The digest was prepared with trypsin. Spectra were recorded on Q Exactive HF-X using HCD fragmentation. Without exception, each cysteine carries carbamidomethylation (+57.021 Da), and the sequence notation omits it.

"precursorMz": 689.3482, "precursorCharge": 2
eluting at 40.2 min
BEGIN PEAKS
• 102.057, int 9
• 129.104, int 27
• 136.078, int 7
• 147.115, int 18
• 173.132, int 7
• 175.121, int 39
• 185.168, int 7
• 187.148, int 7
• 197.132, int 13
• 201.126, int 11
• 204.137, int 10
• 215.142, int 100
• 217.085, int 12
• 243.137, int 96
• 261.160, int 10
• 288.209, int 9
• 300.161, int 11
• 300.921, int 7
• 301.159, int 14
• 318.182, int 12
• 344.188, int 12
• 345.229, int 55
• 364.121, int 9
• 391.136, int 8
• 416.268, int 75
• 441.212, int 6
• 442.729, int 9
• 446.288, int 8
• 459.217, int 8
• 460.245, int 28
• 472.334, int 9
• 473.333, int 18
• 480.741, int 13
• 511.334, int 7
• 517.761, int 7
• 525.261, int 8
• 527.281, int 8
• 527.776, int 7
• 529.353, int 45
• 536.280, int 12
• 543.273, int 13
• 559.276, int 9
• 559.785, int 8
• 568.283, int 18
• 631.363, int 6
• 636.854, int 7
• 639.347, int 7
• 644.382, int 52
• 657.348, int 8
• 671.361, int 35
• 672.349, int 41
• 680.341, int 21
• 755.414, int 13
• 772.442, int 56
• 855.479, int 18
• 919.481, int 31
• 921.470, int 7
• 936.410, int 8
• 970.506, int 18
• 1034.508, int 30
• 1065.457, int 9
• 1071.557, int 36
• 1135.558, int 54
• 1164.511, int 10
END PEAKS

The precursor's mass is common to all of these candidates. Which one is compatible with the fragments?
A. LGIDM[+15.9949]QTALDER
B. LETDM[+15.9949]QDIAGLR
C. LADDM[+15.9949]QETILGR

Answer: B
Number of matched b and y ions: 1 for A, 15 for B and 3 for C.

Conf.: confident
Peak annotations: 102.057 = E immonium, 175.121 = y1, 215.142 = a2, 217.085 = TD internal, 243.137 = b2, 288.209 = y2, 300.161 = DIA internal, 344.188 = b3, 345.229 = y3, 364.121 = TDM[+15.9949] internal, 391.136 = DM[+15.9949]Q internal, 416.268 = y4, 459.217 = b4, 460.245 = y8^2+, 517.761 = y9^2+, 529.353 = y5, 536.280 = y10-CH4SO^2+, 559.276 = y10-H2O^2+, 568.283 = y10^2+, 644.382 = y6, 657.348 = precursor-CH4SO^2+, 680.341 = precursor-H2O^2+, 755.414 = y7-NH3, 772.442 = y7, 855.479 = y8-CH4SO, 919.481 = y8, 970.506 = y9-CH4SO, 1034.508 = y9, 1071.557 = y10-CH4SO, 1135.558 = y10